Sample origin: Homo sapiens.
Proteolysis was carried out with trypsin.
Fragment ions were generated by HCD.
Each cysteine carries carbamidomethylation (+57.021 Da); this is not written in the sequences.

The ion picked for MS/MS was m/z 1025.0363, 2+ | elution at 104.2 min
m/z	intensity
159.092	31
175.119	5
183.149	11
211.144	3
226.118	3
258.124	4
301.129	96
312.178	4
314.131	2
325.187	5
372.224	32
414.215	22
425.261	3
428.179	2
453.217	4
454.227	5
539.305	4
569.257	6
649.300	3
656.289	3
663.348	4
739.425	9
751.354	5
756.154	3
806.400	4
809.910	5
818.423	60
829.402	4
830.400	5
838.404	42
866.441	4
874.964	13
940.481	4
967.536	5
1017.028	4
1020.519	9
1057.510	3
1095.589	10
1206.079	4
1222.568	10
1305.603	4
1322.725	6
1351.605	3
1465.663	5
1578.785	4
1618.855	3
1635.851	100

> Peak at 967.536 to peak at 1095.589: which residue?
A gap of 128.053 fits glutamine (Q), residue mass 128.059.

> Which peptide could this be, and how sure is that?
[Carbamyl]-AWIPSENIQDITVNIHR
Confidence: strong, 90%
Not ruled out: nothing close

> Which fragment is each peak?
159.092 = immonium W, 175.119 = y1, 183.149 = int IP-28, 211.144 = int IP, 301.129 = b2, 312.178 = y2, 414.215 = b3, 425.261 = y3, 428.179 = int PSEN, 539.305 = y4, 739.425 = y6, 809.910 = y14-17^2, 818.423 = y14^2, 866.441 = y15-17^2, 874.964 = y15^2, 967.536 = y8, 1095.589 = y9, 1322.725 = y11, 1635.851 = y14

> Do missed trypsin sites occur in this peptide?
None present.